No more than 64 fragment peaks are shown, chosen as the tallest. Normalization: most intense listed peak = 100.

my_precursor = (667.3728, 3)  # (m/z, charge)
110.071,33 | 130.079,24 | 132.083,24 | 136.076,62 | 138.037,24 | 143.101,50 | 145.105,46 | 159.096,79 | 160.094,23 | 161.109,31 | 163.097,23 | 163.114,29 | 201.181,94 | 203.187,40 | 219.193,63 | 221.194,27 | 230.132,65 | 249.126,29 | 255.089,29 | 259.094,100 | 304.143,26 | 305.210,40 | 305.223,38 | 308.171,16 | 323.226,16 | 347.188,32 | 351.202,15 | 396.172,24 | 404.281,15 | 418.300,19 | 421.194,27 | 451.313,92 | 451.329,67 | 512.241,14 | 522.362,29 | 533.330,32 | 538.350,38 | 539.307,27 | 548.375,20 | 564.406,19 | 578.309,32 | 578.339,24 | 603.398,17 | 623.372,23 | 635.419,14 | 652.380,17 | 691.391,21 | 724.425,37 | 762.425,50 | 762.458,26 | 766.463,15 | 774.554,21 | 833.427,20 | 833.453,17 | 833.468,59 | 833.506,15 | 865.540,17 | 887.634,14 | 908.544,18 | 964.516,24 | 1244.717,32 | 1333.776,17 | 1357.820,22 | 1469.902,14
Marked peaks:
451.313 y(1) +K[+304.2054]
538.350 y(2) +S
724.425 y(3) +W
908.544 y(5) +AL
578.309 b(3) +[+304.2054]-TGD
691.391 b(4) +L
762.425 b(5) +A
833.468 b(6) +A
964.516 b(7) +M
305.210 tag ion
Rank 1: [+304.2054]-TGDLAAMQALWSK[+304.2054]
Match probability: 99%
Other candidates: nothing close
Modified residues: an iTRAQ 8-plex tag on the N-terminus and an iTRAQ 8-plex tag on K13
Elemental formula: C75[13C]14H146N22[15N]2O25S
Precursor error: -2.8 ppm
Matched intensity: 20%
Organism: Arachis hypogaea

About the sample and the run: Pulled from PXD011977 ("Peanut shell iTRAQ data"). The material is from Arachis hypogaea. The sample: run type: fraction series; material: shell; extract: high-pH reversed-phase peptide fraction; itraq channels: mixed treatment conditions. Protease for the digest: trypsin. Instrument: TripleTOF 5600.